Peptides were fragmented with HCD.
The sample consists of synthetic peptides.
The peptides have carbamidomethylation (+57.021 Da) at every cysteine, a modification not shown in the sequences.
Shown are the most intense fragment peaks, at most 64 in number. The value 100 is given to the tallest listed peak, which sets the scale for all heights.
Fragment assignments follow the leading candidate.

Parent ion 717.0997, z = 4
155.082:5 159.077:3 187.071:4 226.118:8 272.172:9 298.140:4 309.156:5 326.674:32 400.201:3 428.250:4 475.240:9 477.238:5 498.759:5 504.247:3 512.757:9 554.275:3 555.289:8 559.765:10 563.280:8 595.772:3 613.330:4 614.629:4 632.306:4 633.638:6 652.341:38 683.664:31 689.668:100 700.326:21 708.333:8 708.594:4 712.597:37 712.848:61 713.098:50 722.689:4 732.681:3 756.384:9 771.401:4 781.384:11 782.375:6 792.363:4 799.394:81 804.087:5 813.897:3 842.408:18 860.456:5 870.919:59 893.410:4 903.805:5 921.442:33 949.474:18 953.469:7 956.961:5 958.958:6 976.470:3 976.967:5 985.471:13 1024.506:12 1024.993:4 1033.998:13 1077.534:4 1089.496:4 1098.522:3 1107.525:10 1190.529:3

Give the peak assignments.
ion	m/z
y2 +PR	272.172
y5 +PGE	555.289
y6 +P	652.341
y6++	326.674
y7 +E	781.384
y9 +PA	949.474
y9++	475.240
y10 +Q	1077.534
y14++	756.384
y15++ +D	813.897
y16++ +G	842.408
y17++ +G	870.919
y18++ +T	921.442
y18+++	614.629
y19++ +A	956.961
y20++ +G	985.471
y21++ +P	1033.998
y21+++	689.668
y22+++ +V	722.689
b2 +AD	187.071
b7	700.326
b8 +V	799.394
b8++	400.201
b10 +PG	953.469
b10++	477.238
b11 +A	1024.506
b11++	512.757
b12++ +T	563.280
b20++	958.958
b23++ +PAE	1107.525
y20-H2O++	976.470
y20-NH3++	976.967
y21-H2O++	1024.993
b8-NH3	782.375
b11-NH3++	504.247
b12-H2O++	554.275
b23-H2O++	1098.522
a2	159.077
a8	771.401
parent-H2O++++	712.597
parent-NH3++++	712.848
internal-PG	155.082
internal-QP	226.118
internal-PAE	298.140
internal-KAEV	428.250
parent-NH3++++ iso1	713.098

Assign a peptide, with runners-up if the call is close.
#1 ADANKAEVPGATGGDSPHLQPAEPPGEPR	99%

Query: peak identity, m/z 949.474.
m/z 949.474 represents y9, namely the last 9 residues (PAEPPGEPR), charge 1+.

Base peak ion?
m/z 689.668 corresponds to y21+++, i.e. the last 21 residues (PGATGGDSPHLQPAEPPGEPR), charge 3+.

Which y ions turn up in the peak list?
y2, y5, y6, y7, y9, y10, y14, y15, y16, y17, y18, y19, y20, y21 and y22.